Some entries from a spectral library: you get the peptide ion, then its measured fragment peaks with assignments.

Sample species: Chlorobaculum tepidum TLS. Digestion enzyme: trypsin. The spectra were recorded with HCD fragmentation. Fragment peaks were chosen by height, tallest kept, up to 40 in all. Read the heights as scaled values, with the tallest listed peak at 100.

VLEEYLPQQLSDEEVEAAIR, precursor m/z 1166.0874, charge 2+
1584.7855: 100 (y14)
1118.5315: 21 (y10)
916.4712: 13 (y8)
535.2399: 13 (int(LEEY))
354.1777: 11 (int(PQQ))
213.1594: 10 (b2)
787.4307: 10 (y7)
259.0920: 10 (int(EE))
1231.6157: 10 (y11)
372.1762: 9 (int(LEE))
422.1559: 9 (int(EEY))
342.2027: 8 (b3)
226.1184: 8 (int(PQ))
243.1338: 7 (int(LE))
185.1649: 7 (a2)
1359.6704: 7 (y12)
430.2774: 6 (y4)
471.2437: 6 (b4)
1567.7604: 6 (y14-NH3)
404.1436: 6 (int(EEY-H2O))
1487.7289: 6 (y13)
658.3868: 6 (y6)
1001.9890: 6
634.3077: 6 (b5)
215.1388: 5 (int(LE-CO))
293.1135: 5 (int(EY))
1031.4946: 5 (y9)
507.2419: 5
392.1819: 5
1342.6439: 5 (y12-NH3)
277.1544: 5 (int(YL))
274.7333: 4
330.1534: 4
241.0810: 4 (int(EE-H2O))
190.0801: 4
236.5732: 4
191.9054: 4
201.7412: 4
183.9917: 3
Probability correct: 99%

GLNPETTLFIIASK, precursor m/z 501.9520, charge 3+
418.2658: 100 (y4)
678.4178: 94 (y6)
305.1817: 87 (y3)
242.1495: 69
645.3311: 66
234.1445: 61 (y2)
531.3503: 52 (y5)
317.2182: 49
327.2389: 48
227.1022: 46
233.1645: 46
546.2627: 44
261.1593: 41
758.4149: 38
310.1398: 32 (int(PET-H2O))
183.1487: 30
388.2554: 28
185.1281: 26
260.1960: 24
993.5974: 23 (y9)
374.2439: 23 (int(LFI))
217.1333: 23
245.1280: 21
328.1496: 20 (int(PET))
285.1561: 20 (b3)
199.1072: 18
216.1343: 17 (y2-H2O)
211.1433: 17
355.2343: 16
197.1280: 16
428.2363: 16
227.1752: 16
791.5002: 16 (y7)
215.1385: 15
695.3378: 13 (b7-H2O)
393.1772: 13
445.2801: 13 (int(FIIA))
353.2171: 13
466.3030: 12
475.2256: 12
Probability correct: 99%

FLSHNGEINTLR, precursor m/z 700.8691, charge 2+
359.2044: 100
916.4874: 74 (y8)
802.4440: 48 (y7)
1140.5796: 35 (y10)
571.2854: 32
527.2775: 28 (y9++)
233.1649: 22 (a2)
570.7936: 21 (y10++)
225.0982: 21 (int(SH))
682.3175: 20
244.1655: 18
684.3841: 16
1053.5427: 15 (y9)
300.1706: 15
197.1030: 13 (int(SH-CO))
946.4612: 12
201.1237: 12 (int(LS))
286.1509: 11
899.4590: 10 (y8-NH3)
343.1971: 10
342.1776: 10
616.3834: 9 (y5)
818.4026: 9
1045.5262: 9
562.2789: 8 (y10-NH3++)
705.3169: 8
359.2270: 8
357.1782: 8 (int(EIN))
627.3297: 7 (y11++)
692.3543: 7 (prec-NH3++)
271.1766: 7 (y2-NH3)
385.2200: 7
229.1182: 7
208.0712: 7
1237.2115: 6
341.1936: 6
1296.6989: 6
882.5384: 6
691.1478: 6
816.4729: 6
Probability correct: 99%